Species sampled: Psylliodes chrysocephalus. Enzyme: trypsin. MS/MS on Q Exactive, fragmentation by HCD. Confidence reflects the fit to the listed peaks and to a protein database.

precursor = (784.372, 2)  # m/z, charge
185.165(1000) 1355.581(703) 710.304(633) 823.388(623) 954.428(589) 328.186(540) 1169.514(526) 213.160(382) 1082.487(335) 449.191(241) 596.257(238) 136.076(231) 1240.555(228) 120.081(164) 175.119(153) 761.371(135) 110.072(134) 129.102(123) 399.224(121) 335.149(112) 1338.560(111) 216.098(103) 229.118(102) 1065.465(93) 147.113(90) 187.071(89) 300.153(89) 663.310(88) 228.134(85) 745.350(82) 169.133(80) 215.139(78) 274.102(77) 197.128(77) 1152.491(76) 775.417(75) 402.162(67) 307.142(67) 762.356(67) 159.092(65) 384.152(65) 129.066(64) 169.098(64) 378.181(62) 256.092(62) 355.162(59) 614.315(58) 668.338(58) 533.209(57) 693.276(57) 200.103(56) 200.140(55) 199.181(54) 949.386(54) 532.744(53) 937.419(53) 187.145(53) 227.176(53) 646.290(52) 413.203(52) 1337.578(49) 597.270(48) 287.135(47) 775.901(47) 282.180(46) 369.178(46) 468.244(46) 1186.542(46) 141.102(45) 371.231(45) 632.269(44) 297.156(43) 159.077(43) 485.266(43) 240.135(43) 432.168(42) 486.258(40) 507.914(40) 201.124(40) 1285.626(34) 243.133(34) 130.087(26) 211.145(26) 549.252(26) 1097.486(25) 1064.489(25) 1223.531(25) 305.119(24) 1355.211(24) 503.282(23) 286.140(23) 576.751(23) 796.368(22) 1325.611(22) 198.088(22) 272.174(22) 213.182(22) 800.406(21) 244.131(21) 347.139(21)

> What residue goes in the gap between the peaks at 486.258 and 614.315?
For a gap of 128.057, the match is glutamine (Q), with residue mass 128.059.

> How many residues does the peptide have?
Length: 13 residues.

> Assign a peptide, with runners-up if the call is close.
{"VIDASQMLNFNC(cam)R": "99%"}

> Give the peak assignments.
175.119: y1; 335.149: y2; 449.191: y3; 596.257: y4; 710.304: y5; 823.388: y6; 954.428: y7; 1082.487: y8; 1169.514: y9; 1240.555: y10; 1355.581: y11; 213.160: b2; 328.186: b3; 399.224: b4; 486.258: b5; 614.315: b6; 745.350: b7; 432.168: y3-NH3; 693.276: y5-NH3; 1065.465: y8-NH3; 1152.491: y9-NH3; 576.751: y9-NH3++; 1223.531: y10-NH3; 1337.578: y11-H2O; 1338.560: y11-NH3; 468.244: b5-H2O; 185.165: a2; 371.231: a4; 159.077: internal AS; 187.071: internal DA; 198.088: internal SQ-H2O; 200.140: internal LN-CO; 201.124: internal ID-CO; 216.098: internal SQ; 228.134: internal LN; 229.118: internal ID; 256.092: internal DAS-H2O; 274.102: internal DAS; 287.135: internal ASQ; 300.153: internal IDA; 347.139: internal SQM; 402.162: internal DASQ; 120.081: immonium F

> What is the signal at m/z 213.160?
For m/z 213.160, the assignment is b2: the first 2 residues (VI), charge 1+.

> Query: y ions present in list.
y1, y2, y3, y4, y5, y6, y7, y8, y9, y10 and y11.

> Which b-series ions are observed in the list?
b2, b3, b4, b5, b6 and b7.

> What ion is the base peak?
The peak at m/z 185.165 is a2: the first 2 residues (VI), charge 1+, minus CO.